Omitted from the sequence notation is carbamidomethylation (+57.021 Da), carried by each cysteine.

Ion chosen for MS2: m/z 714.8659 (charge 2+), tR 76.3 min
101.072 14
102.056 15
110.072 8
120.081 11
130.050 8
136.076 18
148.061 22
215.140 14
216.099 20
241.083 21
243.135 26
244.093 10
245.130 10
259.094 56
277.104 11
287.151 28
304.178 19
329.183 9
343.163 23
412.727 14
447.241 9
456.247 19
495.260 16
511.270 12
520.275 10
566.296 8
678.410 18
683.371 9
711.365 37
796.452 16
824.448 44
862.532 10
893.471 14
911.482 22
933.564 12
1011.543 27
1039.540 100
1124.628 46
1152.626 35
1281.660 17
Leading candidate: FRPFYLSQLEE
Estimated confidence: 99%
Mods: none | Theoretical neutral mass: 1427.7085 Da | Error: +6.1 ppm | Bond coverage: 7 of 10 | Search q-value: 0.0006 | Peptide ends: one end was not made by the enzyme
Interpreted peaks:
148.061	y1
277.104	y2
304.178	b2
711.365	b5
824.448	b6
412.727	b6 2+
911.482	b7
456.247	b7 2+
1039.540	b8
520.275	b8 2+
1152.626	b9
1281.660	b10
130.050	y1-H2O
259.094	y2-H2O
287.151	b2-NH3
893.471	b7-H2O
447.241	b7-H2O 2+
511.270	b8-H2O 2+
683.371	a5
796.452	a6
1011.543	a8
1124.628	a9
215.140	int. LE-CO
216.099	int. SQ
243.135	int. LE
245.130	int. PF
329.183	int. LSQ
101.072	imm Q
102.056	imm E
120.081	imm F
136.076	imm Y

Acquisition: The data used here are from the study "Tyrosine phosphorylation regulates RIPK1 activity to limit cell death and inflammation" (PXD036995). Sample species: Homo sapiens. Sample conditions: strain: HEK293T; material: cells; genotype: overexpression of Flag-tagged human RIPK1; treatment: anti-Flag pull-down of Flag-RIPK1; extract: anti-Flag immunoprecipitate, in-gel tryptic digest. Protease used: trypsin. Setup: Orbitrap Fusion, HCD.